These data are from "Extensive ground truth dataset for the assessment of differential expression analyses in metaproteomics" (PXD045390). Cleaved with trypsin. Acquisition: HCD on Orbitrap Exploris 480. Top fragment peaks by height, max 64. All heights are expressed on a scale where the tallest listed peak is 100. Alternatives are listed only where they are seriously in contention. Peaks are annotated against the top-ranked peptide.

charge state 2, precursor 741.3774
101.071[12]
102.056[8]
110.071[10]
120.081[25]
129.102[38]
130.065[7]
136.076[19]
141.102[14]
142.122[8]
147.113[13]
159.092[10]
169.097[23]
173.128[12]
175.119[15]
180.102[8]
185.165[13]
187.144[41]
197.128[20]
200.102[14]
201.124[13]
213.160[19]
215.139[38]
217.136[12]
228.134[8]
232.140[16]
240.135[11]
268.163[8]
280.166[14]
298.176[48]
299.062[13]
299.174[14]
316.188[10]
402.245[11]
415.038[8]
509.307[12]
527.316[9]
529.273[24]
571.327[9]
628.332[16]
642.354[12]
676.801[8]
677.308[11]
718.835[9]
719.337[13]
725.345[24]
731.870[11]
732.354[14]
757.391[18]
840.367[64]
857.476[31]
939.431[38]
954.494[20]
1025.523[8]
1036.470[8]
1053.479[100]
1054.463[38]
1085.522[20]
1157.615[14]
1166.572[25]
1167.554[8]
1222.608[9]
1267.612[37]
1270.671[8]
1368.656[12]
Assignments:
136.076  imm(Y)
175.119  y1
187.144  a2
197.128  b2-H2O
215.139  b2
228.134  internal IN
232.140  y2
298.176  b3-H2O
316.188  b3
402.245  y4
725.345  y6
840.367  y7
939.431  y8
1053.479  y9
1166.572  y10
1267.612  y11
1368.656  y12
Proposed peptide: ITTINVDC(cam)YGIGR (secure)
Elemental formula: C63H104N18O21S; Theoretical neutral mass: 1480.7344 Da; Bonds covered: 10 of 12; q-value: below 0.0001; Precursor neutral mass: 1480.740 Da; Order taken from the database: C8-Y9, G10-I11